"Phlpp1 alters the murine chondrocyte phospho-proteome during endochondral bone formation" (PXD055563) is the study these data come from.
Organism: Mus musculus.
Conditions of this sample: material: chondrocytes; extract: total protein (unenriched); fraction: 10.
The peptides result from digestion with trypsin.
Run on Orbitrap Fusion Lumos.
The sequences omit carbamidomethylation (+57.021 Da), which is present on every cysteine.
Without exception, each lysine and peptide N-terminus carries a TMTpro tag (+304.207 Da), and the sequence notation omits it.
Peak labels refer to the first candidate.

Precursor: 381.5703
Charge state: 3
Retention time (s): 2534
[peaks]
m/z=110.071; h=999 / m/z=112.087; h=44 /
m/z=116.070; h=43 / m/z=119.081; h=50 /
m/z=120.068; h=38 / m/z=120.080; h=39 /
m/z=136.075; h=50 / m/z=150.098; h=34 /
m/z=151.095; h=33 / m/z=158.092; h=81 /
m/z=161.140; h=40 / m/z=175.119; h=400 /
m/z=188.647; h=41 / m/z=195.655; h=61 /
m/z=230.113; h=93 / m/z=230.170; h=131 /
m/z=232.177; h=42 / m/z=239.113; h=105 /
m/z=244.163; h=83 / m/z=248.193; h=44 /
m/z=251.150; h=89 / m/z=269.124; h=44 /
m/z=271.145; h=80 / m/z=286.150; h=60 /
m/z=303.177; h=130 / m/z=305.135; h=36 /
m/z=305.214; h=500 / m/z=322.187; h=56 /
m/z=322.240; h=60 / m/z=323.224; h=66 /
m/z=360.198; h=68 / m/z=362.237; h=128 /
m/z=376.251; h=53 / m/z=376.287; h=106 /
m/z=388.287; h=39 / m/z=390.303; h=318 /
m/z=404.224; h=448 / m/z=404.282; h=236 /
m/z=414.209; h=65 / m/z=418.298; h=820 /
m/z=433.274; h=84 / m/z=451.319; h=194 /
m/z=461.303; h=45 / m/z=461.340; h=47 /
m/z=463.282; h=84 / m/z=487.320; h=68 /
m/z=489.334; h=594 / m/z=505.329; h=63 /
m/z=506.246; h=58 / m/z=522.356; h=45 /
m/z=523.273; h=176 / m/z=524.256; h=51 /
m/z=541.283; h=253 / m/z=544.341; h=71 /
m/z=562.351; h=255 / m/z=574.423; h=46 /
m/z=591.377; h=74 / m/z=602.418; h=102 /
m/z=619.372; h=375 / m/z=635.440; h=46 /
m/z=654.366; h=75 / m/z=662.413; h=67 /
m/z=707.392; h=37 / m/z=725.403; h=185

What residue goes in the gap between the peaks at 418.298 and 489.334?
That is a gap of 71.036, so it matches alanine (A) (residue mass 71.037).

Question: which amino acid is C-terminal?
Arginine, symbol R.

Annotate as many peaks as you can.
  175.119 y1 +R
  303.177 y2 +Q
  404.224 y3 +T
  541.283 y4 +H
  271.145 y4++
  654.366 y5 +L
  725.403 y6 +A
  418.298 b1 +I
  489.334 b2 +A
  602.418 b3 +L
  158.092 y1-NH3
  286.150 y2-NH3
  523.273 y4-H2O
  524.256 y4-NH3
  707.392 y6-H2O
  390.303 a1
  461.340 a2
  574.423 a3
  230.113 int. TQ
  239.113 int. HT
  251.150 int. LH
  322.187 int. ALH
  110.071 immonium H
  112.087 immonium R-NH3
  305.214 intact tag

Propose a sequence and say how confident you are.
1) IALHTQR: 99%

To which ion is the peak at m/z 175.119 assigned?
That's y1 at m/z 175.119, in other words the last residue (R), charge 1+.

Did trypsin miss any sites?
The peptide contains none.